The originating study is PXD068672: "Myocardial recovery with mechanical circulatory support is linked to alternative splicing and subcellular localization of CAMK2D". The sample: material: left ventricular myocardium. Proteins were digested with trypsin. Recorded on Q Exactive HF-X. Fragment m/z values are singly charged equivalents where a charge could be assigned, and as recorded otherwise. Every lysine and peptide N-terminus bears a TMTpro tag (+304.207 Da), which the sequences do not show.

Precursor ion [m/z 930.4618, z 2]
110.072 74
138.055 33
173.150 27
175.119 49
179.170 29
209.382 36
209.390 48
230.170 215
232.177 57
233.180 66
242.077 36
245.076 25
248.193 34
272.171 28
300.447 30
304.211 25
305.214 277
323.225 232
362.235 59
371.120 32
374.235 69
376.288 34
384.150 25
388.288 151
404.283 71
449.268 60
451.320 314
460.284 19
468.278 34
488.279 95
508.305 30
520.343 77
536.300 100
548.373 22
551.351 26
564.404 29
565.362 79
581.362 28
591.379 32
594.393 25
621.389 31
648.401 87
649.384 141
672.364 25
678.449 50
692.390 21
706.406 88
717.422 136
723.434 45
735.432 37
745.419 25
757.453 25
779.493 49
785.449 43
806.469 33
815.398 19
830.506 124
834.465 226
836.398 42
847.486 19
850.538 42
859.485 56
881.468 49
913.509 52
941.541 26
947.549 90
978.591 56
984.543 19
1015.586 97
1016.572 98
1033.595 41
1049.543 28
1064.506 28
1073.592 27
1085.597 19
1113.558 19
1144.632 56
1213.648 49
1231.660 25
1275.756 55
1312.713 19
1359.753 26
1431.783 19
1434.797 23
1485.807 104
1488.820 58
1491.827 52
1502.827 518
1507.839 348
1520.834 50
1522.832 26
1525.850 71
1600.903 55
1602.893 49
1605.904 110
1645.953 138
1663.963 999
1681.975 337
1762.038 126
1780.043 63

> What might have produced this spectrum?
GSSLGQIS(ph)GAS(ph)K, probability 0.99

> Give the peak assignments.
y1+ 451.320
intact tag 305.214
b6+ 834.465
b4+ 649.384
b3+ 536.300
b8-H3PO4+ 1016.572
b7+ 947.549
b5+ 706.406
y4-H3PO4+ 648.401
y2-H3PO4+ 520.343
b2+ 449.268
b1+ 362.235
b10-H3PO4+ 1144.632
parent-H3PO4++ 881.468
a6+ 806.469
y3-H3PO4+ 591.379
a4+ 621.389
a3+ 508.305
b9-H3PO4+ 1073.592
y5-H3PO4+ 815.398
y8-H3PO4+ 1113.558

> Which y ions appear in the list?
y1.